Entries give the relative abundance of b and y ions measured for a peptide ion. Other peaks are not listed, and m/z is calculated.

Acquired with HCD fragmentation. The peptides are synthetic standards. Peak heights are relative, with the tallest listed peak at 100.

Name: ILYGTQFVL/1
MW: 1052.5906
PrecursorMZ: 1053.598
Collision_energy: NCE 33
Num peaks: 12
132.102 2 y1
227.175 100 b2
231.170 11 y2
378.239 4 y3
447.260 16 b4
506.297 4 y4
548.308 16 b5
676.366 28 b6
823.435 27 b7
827.430 5 y7
922.503 4 b8
940.514 10 y8

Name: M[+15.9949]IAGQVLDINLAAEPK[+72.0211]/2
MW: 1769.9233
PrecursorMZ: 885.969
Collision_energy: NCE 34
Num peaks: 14
261.127 100 b2
332.164 73 b3
389.185 9 b4
445.229 15 y3
516.266 18 y4
587.304 27 y5
616.312 11 b6
814.430 26 y7
927.515 23 y8
1042.542 40 y9
1155.626 50 y10
1254.694 35 y11
1439.774 33 y13
1510.811 34 y14

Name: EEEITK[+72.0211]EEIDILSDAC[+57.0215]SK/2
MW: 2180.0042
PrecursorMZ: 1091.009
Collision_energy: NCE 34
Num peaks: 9
147.113 28 y1
234.145 25 y2
259.092 71 b2
388.135 100 b3
501.219 11 b4
802.383 12 b6
894.425 23 b15^2+
931.425 13 b7
1922.926 11 y16

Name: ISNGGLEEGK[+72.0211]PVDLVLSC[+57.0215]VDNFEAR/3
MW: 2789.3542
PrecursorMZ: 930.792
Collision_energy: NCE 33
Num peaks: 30
175.119 42 y1
201.123 20 b2
246.156 46 y2
315.166 6 b3
372.188 4 b4
375.199 23 y3
429.209 10 b5
522.267 22 y4
529.262 4 b10^2+
542.293 15 b6
577.788 4 b11^2+
627.322 7 b12^2+
636.310 94 y5
671.336 17 b7
684.836 6 b13^2+
741.378 5 b14^2+
751.337 100 y6
790.912 3 b15^2+
800.378 17 b8
850.405 90 y7
857.400 18 b9
995.999 4 y17^2+
1057.516 100 b10
1135.054 6 b21^2+
1154.569 3 b11
1253.637 10 b12
1339.142 27 y24^2+
1368.664 49 b13
1481.748 14 b14
1580.817 5 b15

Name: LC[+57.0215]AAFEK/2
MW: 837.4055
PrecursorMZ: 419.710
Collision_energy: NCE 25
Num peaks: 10
147.113 7 y1
274.122 28 b2
276.155 7 y2
345.159 5 b3
363.168 13 y6^2+
416.196 2 b4
423.224 11 y3
494.261 16 y4
565.298 100 y5
725.329 80 y6